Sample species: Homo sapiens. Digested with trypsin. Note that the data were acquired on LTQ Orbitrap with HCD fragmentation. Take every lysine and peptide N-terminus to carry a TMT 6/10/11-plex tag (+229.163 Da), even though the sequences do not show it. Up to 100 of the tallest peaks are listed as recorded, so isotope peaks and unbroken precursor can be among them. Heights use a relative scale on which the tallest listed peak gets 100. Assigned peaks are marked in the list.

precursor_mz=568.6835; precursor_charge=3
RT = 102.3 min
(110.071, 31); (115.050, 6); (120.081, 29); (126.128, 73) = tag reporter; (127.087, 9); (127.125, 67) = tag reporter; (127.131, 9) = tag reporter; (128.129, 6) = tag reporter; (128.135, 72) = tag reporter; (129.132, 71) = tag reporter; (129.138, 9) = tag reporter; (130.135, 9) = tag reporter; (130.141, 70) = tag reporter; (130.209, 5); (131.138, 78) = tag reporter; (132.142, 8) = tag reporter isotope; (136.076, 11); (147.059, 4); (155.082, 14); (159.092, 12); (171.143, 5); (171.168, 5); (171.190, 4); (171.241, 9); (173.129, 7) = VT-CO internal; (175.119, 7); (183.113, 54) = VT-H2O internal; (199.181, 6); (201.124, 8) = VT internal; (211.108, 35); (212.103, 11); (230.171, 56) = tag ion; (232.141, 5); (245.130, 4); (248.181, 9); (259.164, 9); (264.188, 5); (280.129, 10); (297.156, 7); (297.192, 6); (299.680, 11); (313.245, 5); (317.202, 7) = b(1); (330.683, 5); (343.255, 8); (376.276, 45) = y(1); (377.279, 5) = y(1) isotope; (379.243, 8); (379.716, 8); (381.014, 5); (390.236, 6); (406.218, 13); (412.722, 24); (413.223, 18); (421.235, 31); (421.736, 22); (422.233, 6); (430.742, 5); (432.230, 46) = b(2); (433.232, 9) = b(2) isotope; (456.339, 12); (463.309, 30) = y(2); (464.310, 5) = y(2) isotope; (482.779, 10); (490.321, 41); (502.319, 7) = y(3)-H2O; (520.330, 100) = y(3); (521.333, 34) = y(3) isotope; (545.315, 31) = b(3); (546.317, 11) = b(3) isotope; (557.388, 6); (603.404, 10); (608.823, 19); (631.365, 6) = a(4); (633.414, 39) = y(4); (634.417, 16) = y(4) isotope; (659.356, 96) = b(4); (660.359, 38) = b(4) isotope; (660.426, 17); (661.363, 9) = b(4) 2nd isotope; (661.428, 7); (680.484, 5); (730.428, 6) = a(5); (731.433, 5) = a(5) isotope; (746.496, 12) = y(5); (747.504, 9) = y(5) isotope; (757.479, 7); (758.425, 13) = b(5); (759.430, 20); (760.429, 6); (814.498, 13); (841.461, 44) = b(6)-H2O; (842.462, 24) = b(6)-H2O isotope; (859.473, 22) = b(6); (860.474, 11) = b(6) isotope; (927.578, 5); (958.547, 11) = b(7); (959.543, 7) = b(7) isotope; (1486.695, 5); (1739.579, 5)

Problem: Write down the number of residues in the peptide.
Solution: The peptide has 12 residues.

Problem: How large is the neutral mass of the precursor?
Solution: The neutral mass is 1703.029 Da, from (m/z − 1.00728) × 3.

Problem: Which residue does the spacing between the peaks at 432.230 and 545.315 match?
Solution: Measured gap 113.085 versus residue mass 113.084: a match to leucine or isoleucine (L/I).

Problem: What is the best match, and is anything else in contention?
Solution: SDINVTVLIGSK
Conf.: 99%

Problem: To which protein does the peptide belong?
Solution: RAD50-interacting protein 1 (RINT1, Q6NUQ1), residues 30 to 41.

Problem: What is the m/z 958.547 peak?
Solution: m/z 958.547, ion b(7), the first 7 residues (SDINVTV), charge 1+.